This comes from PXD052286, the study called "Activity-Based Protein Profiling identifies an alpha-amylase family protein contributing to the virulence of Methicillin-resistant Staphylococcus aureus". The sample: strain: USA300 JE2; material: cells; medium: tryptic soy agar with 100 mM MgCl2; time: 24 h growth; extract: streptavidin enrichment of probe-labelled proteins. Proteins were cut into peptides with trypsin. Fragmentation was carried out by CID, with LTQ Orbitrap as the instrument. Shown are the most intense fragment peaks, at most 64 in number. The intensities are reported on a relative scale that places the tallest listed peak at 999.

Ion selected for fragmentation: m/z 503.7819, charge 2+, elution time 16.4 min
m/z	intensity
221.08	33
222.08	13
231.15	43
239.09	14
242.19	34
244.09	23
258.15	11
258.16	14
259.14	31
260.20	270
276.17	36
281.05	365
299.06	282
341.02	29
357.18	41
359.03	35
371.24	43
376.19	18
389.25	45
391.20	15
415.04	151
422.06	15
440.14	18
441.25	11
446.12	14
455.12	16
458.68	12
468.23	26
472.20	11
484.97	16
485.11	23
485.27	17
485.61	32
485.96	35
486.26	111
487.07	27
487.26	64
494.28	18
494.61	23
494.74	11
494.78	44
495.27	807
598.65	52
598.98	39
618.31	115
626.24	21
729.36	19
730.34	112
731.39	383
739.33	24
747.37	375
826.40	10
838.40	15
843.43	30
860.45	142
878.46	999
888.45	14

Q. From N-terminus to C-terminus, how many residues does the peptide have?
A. Length: 8 residues.

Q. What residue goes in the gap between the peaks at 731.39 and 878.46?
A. The difference is 147.07, which corresponds to phenylalanine (F), residue mass 147.07.

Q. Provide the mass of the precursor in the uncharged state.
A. Mass (neutral) 1005.549 Da, computed as (m/z − 1.00728) × 2.

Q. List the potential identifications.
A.
  KFIDNELK, probability 98%

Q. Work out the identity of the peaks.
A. 260.20 = y2+; 618.31 = y5+; 731.39 = y6+; 878.46 = y7+; 276.17 = b2+; 389.25 = b3+; 747.37 = b6+; 860.45 = b7+; 242.19 = y2-H2O+; 485.27 = y4-H2O+; 258.16 = b2-H2O+; 259.14 = b2-NH3+; 371.24 = b3-H2O+; 487.26 = b4-NH3+; 729.36 = b6-H2O+; 730.34 = b6-NH3+; 843.43 = b7-NH3+; 494.78 = p-H2O++; 495.27 = p-NH3++; 244.09 = int. NE; 357.18 = int. NEL; 376.19 = int. FID; 472.20 = int. IDNE